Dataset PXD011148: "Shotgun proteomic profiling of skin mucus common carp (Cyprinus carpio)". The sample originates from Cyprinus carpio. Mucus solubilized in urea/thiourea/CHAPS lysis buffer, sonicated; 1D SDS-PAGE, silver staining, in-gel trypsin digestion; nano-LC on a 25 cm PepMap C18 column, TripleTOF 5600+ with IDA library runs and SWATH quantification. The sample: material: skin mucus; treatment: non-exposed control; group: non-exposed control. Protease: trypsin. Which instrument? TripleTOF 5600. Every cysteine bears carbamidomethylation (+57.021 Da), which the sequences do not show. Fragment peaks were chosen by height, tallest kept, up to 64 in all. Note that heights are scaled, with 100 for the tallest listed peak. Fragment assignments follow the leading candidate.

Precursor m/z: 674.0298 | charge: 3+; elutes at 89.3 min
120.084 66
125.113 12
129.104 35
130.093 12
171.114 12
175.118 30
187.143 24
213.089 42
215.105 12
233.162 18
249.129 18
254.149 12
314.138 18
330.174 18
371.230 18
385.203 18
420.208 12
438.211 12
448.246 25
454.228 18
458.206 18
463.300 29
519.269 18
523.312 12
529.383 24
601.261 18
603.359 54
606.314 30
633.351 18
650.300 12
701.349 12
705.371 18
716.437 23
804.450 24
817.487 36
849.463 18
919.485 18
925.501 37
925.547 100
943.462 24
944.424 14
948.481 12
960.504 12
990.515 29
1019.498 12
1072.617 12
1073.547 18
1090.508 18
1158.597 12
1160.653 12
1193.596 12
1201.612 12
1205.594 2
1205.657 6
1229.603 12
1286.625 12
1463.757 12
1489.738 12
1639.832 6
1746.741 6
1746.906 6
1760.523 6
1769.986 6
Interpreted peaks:
175.118 → y1
529.383 → y4
371.230 → y6(2+)
925.547 → y8
1072.617 → y9
804.450 → y14(2+)
314.138 → b3
948.481 → b9
171.114 → a2
120.084 → immonium F
Candidate peptides:
- TPDVSTFLSFPSPDKLLR (prob. 0.90)
Modified residues: none
Molecular formula: C93H146N22O28
Bond coverage: 7 of 17
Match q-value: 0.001
Measured neutral mass: 2019.068 Da